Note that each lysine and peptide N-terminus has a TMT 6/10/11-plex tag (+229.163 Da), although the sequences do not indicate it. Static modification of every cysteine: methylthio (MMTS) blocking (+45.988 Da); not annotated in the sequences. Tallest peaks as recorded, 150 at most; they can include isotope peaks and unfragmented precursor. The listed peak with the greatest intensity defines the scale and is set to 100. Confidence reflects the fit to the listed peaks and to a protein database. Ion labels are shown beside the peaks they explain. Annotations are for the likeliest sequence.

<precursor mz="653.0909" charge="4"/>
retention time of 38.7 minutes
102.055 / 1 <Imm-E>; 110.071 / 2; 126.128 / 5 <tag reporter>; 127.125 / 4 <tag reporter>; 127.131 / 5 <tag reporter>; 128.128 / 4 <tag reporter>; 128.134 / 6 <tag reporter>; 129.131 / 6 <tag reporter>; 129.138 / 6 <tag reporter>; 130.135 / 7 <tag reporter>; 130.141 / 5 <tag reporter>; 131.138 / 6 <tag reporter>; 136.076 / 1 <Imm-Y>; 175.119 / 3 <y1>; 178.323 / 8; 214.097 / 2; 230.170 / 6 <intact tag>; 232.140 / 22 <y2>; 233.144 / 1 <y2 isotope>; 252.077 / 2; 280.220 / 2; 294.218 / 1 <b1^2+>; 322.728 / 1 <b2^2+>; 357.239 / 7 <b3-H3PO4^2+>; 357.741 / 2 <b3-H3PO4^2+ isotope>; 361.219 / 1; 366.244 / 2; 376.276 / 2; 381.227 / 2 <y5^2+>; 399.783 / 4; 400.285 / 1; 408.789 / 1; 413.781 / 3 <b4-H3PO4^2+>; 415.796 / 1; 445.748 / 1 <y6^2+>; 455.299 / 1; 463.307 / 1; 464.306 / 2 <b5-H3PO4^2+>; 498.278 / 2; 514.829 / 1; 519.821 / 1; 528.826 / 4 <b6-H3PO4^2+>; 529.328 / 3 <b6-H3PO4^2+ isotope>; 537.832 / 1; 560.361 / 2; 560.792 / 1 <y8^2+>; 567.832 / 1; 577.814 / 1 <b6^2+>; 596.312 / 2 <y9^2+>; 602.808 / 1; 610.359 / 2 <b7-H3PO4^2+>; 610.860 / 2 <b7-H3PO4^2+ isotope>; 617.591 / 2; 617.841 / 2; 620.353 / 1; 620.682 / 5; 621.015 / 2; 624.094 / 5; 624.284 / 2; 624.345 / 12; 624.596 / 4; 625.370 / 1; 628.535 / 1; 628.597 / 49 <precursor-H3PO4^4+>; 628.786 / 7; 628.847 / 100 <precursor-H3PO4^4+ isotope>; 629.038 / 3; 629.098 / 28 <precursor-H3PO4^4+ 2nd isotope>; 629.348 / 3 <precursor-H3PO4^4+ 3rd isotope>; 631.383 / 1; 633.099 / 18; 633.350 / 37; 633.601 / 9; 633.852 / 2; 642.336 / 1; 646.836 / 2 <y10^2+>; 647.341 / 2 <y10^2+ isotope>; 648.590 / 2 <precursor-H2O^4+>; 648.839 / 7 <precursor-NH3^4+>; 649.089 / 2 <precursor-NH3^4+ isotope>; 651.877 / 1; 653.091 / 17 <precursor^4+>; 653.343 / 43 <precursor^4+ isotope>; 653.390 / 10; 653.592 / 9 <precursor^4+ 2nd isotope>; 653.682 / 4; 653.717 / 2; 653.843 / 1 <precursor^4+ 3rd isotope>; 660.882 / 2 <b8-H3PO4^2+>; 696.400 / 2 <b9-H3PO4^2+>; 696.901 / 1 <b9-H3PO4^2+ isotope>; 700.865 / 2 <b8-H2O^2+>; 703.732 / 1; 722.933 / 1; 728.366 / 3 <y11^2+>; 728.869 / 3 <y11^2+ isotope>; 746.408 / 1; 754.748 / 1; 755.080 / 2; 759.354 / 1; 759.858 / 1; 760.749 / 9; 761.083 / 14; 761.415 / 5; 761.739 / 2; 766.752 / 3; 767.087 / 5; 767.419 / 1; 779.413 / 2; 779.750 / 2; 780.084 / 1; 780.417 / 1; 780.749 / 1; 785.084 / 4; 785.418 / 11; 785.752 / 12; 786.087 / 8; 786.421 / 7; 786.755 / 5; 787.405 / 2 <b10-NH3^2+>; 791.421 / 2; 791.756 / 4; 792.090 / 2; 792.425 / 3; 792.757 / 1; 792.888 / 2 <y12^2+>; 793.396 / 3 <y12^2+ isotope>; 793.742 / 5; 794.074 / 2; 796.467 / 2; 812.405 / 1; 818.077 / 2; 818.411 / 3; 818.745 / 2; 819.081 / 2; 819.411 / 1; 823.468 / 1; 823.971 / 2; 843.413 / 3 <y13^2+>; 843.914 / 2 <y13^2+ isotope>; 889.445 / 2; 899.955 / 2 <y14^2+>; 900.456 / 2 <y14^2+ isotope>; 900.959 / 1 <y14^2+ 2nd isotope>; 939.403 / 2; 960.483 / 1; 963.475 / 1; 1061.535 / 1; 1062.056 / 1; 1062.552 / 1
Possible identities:
1. KGS[Phospho]ITEYTATEEKGDGR (99%)
PTMs: phosphorylation on S3
Chemical formula: C100[13C]12H185N25[15N]3O40P
Monoisotopic mass: 2608.3354 Da
Precursor error: -0.4 ppm
Matched intensity: 57%
From protein: BCL2/adenovirus E1B 19 kDa protein-interacting protein 2 (Bnip2, O54940)
Location: 112-128
Observed mass: 2608.334 Da

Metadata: The sample analysed here came from Mus musculus. The study asks how the natural compound Corylin delays aging in mice, using proteome, phosphoproteome and lysine acetylome profiling of quadriceps, kidney and liver from male and female mice. Young, aged, and aged Corylin-treated mice are compared, with samples multiplexed by TMT 10-plex labeling alongside a pooled reference channel. These runs are the phosphoproteome part. Experimental condition: strain: C57BL/6J; material: quadriceps muscle; extract: TiO2 phosphopeptide enrichment (acetyl-lysine flow-through); sex: female; mixed groups: young, aged, aged + Corylin, pooled reference. The peptides result from digestion with trypsin. The data come from Orbitrap Fusion Lumos.